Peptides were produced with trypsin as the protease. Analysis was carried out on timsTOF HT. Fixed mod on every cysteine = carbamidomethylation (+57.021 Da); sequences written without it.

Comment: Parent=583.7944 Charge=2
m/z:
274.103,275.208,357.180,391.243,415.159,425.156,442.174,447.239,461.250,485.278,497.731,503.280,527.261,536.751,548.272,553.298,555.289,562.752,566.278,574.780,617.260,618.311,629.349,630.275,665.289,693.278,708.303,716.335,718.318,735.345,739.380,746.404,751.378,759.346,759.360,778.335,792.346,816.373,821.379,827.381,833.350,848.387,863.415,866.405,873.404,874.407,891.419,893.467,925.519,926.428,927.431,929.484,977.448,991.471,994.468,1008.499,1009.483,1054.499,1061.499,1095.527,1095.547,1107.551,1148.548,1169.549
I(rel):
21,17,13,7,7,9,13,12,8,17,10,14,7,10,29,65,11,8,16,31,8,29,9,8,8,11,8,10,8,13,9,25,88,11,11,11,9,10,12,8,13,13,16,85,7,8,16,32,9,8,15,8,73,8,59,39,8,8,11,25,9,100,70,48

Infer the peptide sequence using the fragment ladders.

Precursor m/z 583.7944, charge 2+, neutral mass 1165.574 Da.

y series from the C-terminal end, starting value H2O + H+ (19.018):
y ion 503.280: +484.262 = unidentified residues
y ion 618.311: +115.031 = D
y ion 746.404: +128.093 = K
y ion 893.467: +147.063 = F
y ion 1008.499: +115.032 = D
y ion 1095.527: +87.028 = S
Taking the last y ion from MH+ leaves 71.05 = A

Reading the b ions from the N-terminus, with a proton (1.007) as the start:
b ion 274.103: +273.096 = a gap that fits C(+57.02) + L/I, or S + W (order open)
b ion 778.335: +504.232 = unidentified residues
b ion 891.419: +113.084 = L/I
Delta (MH+ - H2O - last b): 257.15 = a gap that fits E + K, or R + T (order open)

Between the cleavages of b 778.335 and y 503.280, by the precursor mass: 114.03 = N

Putting the steps together: ASDFKDNL(257.15 Da). This is not a full sequence. Leu and Ile weigh the same, so both are written L.

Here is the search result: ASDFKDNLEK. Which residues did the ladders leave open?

The gap of 257.15 is EK, calculated 257.138.
Total: 1165.562 Da calculated, 1165.574 Da from the precursor.

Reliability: almost certain
Ions assigned: 274.10 b3 | 447.24 y7++ | 503.28 y4 | 548.27 y9++ | 574.78 parent-H2O++ | 618.31 y5 | 746.40 y6 | 778.34 b7 | 873.40 b8-H2O | 874.41 b8-H2O isotope | 891.42 b8 | 893.47 y7 | 991.47 y8-NH3 | 1008.50 y8 | 1095.53 y9